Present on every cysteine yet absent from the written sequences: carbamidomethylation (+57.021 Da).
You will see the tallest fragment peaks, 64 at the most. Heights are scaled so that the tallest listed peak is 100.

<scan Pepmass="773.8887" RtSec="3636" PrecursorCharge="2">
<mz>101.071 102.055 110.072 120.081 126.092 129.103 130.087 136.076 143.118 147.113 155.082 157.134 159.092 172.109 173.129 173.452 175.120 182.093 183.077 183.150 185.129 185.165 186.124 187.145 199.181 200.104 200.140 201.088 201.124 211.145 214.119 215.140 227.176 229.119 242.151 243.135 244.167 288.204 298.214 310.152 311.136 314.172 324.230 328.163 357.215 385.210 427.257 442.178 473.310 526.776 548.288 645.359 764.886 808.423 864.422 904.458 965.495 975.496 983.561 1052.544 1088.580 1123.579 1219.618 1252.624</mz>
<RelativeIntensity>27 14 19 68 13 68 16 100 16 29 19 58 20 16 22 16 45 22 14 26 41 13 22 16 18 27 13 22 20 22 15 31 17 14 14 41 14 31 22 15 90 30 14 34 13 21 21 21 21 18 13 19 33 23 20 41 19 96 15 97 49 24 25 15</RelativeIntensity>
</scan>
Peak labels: {"101.071": "a1", "102.055": "immonium E", "172.109": "a2", "175.120": "y1", "182.093": "b2-H2O", "183.077": "b2-NH3", "200.104": "b2", "288.204": "y2", "310.152": "b3-H2O", "311.136": "b3-NH3", "314.172": "LAE internal", "328.163": "b3", "442.178": "b4-NH3", "548.288": "y4", "764.886": "precursor-H2O^2", "904.458": "y7", "975.496": "y8", "1088.580": "y9", "1219.618": "y10"}
Call: QAQMLAENLMEIR, probability 99%
Modified residues: none
Bond coverage: 8 of 12
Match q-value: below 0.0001
Precursor neutral mass: 1545.763 Da
Order not shown by the fragments: Q1-A2, E7-L9, M10-E11

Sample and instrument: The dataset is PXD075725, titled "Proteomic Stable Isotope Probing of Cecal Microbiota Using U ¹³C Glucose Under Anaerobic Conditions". Conditions of this sample: organism: mouse cecal microbiota; treatment: 100% U-13C glucose labelling; medium: deoxygenated M9 medium with 0.3 g/L sodium thioglycolate; setting: anaerobic incubation. Protease: trypsin. Acquisition details: instrument Orbitrap Fusion Lumos, fragmentation HCD.